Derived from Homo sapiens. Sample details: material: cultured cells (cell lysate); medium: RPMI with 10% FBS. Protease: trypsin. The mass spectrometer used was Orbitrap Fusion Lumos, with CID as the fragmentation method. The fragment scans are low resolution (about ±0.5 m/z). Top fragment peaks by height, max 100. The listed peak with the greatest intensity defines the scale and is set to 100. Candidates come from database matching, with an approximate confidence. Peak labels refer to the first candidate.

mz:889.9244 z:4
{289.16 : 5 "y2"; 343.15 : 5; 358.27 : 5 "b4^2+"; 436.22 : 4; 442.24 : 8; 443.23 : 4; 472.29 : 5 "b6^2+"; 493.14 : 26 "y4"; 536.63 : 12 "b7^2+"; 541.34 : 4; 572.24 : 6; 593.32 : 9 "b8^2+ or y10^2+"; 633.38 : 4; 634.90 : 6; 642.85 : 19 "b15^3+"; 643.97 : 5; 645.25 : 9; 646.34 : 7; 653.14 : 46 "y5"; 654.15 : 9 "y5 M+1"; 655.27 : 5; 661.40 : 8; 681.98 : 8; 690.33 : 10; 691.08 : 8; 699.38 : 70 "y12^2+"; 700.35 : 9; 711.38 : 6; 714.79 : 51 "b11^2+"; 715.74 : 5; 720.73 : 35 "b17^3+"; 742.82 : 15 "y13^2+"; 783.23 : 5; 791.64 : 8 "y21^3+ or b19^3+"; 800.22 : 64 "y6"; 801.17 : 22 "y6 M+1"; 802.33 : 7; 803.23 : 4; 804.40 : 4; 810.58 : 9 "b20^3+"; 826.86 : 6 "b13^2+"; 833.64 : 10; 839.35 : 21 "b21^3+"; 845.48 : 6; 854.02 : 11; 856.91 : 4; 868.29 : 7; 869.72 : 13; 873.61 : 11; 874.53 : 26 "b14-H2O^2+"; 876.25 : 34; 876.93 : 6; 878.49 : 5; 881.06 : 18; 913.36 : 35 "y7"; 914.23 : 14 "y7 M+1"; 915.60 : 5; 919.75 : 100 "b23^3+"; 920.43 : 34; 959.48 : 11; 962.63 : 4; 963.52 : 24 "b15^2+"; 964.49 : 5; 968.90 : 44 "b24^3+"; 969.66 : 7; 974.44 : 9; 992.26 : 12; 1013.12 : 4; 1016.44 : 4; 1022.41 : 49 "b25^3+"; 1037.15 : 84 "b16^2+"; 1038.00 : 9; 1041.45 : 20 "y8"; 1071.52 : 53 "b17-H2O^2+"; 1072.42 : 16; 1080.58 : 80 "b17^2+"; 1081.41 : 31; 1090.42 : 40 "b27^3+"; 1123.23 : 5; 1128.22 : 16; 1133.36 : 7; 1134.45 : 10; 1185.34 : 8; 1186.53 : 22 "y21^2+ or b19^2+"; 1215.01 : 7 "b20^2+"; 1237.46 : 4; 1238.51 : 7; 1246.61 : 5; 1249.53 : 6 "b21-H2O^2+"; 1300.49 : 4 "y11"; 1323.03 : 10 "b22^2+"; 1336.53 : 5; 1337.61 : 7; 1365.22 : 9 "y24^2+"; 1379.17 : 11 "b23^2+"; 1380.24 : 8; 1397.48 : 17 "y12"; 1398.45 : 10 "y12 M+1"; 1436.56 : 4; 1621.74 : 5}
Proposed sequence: (tmt)-AYNHLDELTAAHSLC(cam)FSPDGSQLFC(cam)GFNR
How sure: very strong, 99%
Alternative assignments: none close
Mods: a TMT 6/10/11-plex tag on the N-terminus, carbamidomethylation on C15 and carbamidomethylation on C25
Formula: C153[13C]4H231N42[15N]O48S2
Calculated monoisotopic mass: 3555.6503 Da
Precursor error: +5.1 ppm
Share of listed intensity explained: 68%
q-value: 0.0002
Protein match: Telomerase Cajal body protein 1 (WRAP53, Q9BUR4)
Location: 270-298
Species: Homo sapiens
Neutral mass: 3555.668 Da
Stretches of unproven order: A1-H4, L8-A11, H12-S13, L14-C15, D19-G20, G26-F27, N28-R29